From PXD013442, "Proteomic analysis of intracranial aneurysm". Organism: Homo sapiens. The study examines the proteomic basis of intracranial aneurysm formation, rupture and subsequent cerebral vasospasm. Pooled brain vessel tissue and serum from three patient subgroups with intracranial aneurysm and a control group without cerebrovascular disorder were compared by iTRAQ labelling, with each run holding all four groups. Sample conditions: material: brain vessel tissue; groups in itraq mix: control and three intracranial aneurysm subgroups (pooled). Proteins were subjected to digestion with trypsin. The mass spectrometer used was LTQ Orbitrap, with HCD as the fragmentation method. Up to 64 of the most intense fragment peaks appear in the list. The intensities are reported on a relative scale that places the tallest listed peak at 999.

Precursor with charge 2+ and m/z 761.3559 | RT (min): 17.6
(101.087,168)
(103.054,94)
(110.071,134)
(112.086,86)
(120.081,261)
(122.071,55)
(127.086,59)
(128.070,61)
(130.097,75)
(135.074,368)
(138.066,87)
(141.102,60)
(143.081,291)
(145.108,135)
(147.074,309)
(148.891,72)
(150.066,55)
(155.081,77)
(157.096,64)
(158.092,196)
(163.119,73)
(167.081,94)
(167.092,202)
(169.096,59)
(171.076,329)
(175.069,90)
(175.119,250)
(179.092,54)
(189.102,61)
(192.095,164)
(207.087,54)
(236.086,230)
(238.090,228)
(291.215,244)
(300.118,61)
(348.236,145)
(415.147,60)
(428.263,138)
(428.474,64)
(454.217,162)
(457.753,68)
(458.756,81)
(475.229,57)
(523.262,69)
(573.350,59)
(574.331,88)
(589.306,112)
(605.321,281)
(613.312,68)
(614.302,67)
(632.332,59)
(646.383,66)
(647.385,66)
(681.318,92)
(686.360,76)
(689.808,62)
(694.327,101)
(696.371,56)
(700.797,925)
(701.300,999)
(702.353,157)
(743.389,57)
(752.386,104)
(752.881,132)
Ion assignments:
mz,ion
175.119,y1
523.262,y5
694.327,y8
681.318,b7
158.092,y1-NH3
110.071,imm. H
112.086,imm. R-NH3
120.081,imm. F
145.108,intact tag
Best match: [iTRAQ4plex]-H[Carbamidomethyl]GGGGGGFGGGGFGSR (speculative)
Precursor neutral mass: 1520.697 Da